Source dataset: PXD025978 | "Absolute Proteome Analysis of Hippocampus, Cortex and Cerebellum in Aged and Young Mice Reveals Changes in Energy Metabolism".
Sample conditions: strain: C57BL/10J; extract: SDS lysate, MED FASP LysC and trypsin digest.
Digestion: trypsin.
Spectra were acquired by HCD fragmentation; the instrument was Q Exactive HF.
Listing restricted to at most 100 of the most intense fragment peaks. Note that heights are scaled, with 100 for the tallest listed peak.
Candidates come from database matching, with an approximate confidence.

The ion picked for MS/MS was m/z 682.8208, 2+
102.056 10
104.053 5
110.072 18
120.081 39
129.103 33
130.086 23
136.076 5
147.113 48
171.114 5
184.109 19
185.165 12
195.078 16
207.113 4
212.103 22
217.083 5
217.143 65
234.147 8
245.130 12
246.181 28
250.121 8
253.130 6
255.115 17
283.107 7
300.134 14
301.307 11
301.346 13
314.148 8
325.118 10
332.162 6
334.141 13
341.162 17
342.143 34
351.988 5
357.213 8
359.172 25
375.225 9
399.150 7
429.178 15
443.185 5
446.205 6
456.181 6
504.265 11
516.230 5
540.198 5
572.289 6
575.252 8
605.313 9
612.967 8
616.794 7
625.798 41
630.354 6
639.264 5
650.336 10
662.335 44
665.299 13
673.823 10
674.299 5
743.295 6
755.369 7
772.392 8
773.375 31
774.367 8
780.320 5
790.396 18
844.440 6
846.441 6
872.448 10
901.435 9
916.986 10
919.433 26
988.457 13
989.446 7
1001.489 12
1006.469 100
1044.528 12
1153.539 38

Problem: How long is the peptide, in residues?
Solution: 12 residues long.

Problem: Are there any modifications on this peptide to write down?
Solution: No.

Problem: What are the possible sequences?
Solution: NPFSEQGTEEVK (confidence 0.99)

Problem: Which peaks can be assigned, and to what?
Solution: 1006.469 y9+ | 147.113 y1+ | 662.335 y6+ | 625.798 y11++ | 120.081 imm F | 1153.539 y10+ | 342.143 b3-NH3+ | 129.103 y1-H2O+ | 773.375 y7-NH3+ | 246.181 y2+ | 919.433 y8+ | 359.172 b3+ | 130.086 y1-NH3+ | 212.103 b2+ | 184.109 a2+ | 790.396 y7+ | 341.162 b3-H2O+ | 195.078 b2-NH3+ | 429.178 b4-NH3+ | 988.457 y9-H2O+ | 245.130 PF internal | 504.265 y4+ | 102.056 imm E | 375.225 y3+ | 901.435 y8-H2O+ | 605.313 y5+ | 575.252 b5+ | 314.148 PFS-H2O internal | 357.213 y3-H2O+ | 989.446 y9-NH3+ | 616.794 y11-H2O++ | 446.205 b4+ | 332.162 PFS internal | 743.295 b7-NH3+ | 217.083 SE internal

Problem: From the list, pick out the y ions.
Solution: y1, y2, y3, y4, y5, y6, y7, y8, y9, y10 and y11.

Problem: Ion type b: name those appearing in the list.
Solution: b2, b3, b4 and b5.

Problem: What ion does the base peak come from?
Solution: m/z 1006.469 is labelled y9+, which refers to the last 9 residues (SEQGTEEVK), charge 1+.